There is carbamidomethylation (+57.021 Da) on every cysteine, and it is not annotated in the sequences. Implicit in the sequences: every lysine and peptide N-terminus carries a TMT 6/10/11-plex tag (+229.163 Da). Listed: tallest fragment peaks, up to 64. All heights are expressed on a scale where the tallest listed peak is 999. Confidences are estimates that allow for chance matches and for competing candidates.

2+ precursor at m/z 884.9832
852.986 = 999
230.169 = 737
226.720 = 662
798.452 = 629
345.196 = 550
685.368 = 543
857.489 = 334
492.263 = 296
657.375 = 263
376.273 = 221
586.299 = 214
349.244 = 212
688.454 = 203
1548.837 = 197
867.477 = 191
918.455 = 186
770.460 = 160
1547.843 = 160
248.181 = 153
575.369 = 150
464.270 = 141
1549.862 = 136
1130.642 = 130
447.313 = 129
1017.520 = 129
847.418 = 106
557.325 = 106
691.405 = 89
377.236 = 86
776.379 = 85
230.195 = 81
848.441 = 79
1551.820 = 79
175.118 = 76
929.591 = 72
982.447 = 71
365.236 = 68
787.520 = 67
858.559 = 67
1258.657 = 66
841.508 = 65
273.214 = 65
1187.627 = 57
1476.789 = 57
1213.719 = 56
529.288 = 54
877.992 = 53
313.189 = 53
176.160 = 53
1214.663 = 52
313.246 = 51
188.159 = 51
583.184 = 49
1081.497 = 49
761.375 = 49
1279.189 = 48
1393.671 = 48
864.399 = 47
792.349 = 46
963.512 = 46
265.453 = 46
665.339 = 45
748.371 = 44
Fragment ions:
376.273: y1
447.313: y2
575.369: y4
688.454: y5
787.520: y6
858.559: y7
929.591: y8
377.236: b1
492.263: b2
982.447: b8
1081.497: b9
1393.671: b13
557.325: y11-17^2
1213.719: y12-64
776.379: b6-64
847.418: b7-64
918.455: b8-64
1017.520: b9-64
1187.627: b11-64
1258.657: b12-64
349.244: a1
464.270: a2
852.986: precursor-64^2
313.189: internal-LGAA
230.169: whole tag
Proposed sequence: FDM(+15.99)GGSAAVLGAAK
Conf.: 99%
Chemical formula: C72[13C]8H131N17[15N]2O23S
Error: -4.3 ppm
Cleavages seen: 9 of 13
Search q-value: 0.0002
Precursor neutral mass: 1767.952 Da
Order not fixed by the main ion series: M3-S6, G11-A12

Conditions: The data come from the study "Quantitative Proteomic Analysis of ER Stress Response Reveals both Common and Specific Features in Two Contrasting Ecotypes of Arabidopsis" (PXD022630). Organism(s): Arabidopsis thaliana. Recorded for this sample: material: whole seedlings. The proteins underwent trypsin digestion. The spectra come from Q Exactive, and fragmentation was by HCD.